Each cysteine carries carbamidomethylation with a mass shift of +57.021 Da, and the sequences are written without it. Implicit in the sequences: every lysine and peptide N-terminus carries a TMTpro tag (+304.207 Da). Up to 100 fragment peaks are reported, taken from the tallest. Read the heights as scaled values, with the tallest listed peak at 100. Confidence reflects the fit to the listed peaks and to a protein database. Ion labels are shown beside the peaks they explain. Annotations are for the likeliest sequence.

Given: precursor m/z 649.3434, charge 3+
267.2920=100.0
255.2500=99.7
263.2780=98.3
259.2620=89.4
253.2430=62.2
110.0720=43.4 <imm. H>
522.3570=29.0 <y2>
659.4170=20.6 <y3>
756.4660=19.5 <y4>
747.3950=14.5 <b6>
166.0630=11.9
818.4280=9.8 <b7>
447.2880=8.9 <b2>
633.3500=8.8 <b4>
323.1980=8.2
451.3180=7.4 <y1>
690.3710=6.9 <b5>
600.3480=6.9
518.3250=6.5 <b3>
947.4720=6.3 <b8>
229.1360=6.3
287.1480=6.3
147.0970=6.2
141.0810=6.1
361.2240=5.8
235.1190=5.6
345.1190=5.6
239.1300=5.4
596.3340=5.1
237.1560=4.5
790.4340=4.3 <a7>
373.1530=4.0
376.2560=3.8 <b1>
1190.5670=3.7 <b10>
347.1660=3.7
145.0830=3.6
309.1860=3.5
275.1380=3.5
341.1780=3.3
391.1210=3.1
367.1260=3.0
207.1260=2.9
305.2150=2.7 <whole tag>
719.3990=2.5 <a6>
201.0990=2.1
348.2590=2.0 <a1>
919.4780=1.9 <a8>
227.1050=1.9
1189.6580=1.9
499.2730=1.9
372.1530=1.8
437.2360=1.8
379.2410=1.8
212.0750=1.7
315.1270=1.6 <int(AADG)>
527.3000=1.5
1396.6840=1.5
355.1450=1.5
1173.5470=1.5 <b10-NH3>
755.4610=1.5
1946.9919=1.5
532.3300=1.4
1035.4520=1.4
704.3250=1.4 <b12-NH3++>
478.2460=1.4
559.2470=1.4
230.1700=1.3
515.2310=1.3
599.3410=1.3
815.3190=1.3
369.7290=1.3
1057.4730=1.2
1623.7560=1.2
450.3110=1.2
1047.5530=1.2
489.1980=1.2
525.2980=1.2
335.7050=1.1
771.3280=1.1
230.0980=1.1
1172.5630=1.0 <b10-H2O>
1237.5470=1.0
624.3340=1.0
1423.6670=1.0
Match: AAADGGAEQDPHAK
Chance of being right: 0.99
Runners-up: none
PTMs: only the fixed ones; Theoretical neutral mass: 1945.0150 Da; Share of listed intensity explained: 25%; Bonds covered: 12 of 13; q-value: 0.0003; Residues the ladder does not order: Q9-D10

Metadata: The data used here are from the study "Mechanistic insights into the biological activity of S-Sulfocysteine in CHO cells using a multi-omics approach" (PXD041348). The sample originates from Cricetulus griseus. Conditions of this sample: run type: fraction series; strain: CHO-K1 GS; material: cells; extract: tryptic peptides, high pH reversed-phase fraction; fraction: fraction 1. Proteins were cut into peptides with trypsin. Instrument used: timsTOF Pro.